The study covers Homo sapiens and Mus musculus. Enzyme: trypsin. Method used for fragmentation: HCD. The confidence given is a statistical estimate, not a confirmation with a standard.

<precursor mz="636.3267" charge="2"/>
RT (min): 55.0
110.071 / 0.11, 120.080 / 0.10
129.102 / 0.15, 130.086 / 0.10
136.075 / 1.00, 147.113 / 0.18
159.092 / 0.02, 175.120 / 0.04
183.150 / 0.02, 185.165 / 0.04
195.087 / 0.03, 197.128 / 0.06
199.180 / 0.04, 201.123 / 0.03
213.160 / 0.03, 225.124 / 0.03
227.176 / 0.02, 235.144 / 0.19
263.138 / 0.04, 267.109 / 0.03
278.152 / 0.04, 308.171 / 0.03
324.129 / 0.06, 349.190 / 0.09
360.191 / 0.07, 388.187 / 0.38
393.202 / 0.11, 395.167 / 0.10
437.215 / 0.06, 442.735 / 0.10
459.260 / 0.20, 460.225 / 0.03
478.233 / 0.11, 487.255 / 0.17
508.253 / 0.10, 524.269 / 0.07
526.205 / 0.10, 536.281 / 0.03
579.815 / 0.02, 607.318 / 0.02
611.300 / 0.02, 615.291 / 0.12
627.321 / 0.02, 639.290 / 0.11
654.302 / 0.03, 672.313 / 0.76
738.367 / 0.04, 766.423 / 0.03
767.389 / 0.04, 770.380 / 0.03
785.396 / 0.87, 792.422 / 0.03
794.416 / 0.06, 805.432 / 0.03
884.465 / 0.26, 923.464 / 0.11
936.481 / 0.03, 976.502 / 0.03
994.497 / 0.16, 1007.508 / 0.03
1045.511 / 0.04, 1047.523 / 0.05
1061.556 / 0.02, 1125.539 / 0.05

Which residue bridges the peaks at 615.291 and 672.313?
A gap of 57.022 fits glycine (G), residue mass 57.021.

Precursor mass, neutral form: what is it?
First m/z − 1.00728, then × 2: 1270.639 Da.

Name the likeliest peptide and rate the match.
[-17.0265]-QLYVLGHEAMK
Probability: 0.99

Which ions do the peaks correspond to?
110.071 imm H, 129.102 y1-H2O, 130.086 y1-NH3, 136.075 imm Y, 147.113 y1, 185.165 internal-VL-CO, 195.087 internal-GH, 197.128 a2, 213.160 internal-VL, 225.124 b2, 235.144 internal-YV-CO, 263.138 internal-YV, 267.109 internal-HE, 278.152 y2, 308.171 internal-LGH, 324.129 internal-GHE, 349.190 y3, 360.191 a3, 388.187 b3, 393.202 y7 2+, 395.167 internal-GHEA, 437.215 internal-LGHE, 442.735 y8 2+, 459.260 a4, 460.225 y4-H2O, 478.233 y4, 487.255 b4, 524.269 y9 2+, 615.291 y5, 627.321 parent-H2O 2+, 654.302 y6-H2O, 672.313 y6, 766.423 a7, 767.389 y7-H2O, 785.396 y7, 794.416 b7, 884.465 y8, 923.464 b8, 994.497 b9, 1047.523 y9, 1125.539 b10

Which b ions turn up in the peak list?
b2, b3, b4, b7, b8, b9 and b10.

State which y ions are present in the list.
y1, y2, y3, y4, y5, y6, y7, y8 and y9.

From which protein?
Ubiquitin-like modifier-activating enzyme 1 (UBA1, P22314, Homo sapiens), residues 58 to 68; the same sequence is also encoded elsewhere (other genes: 3).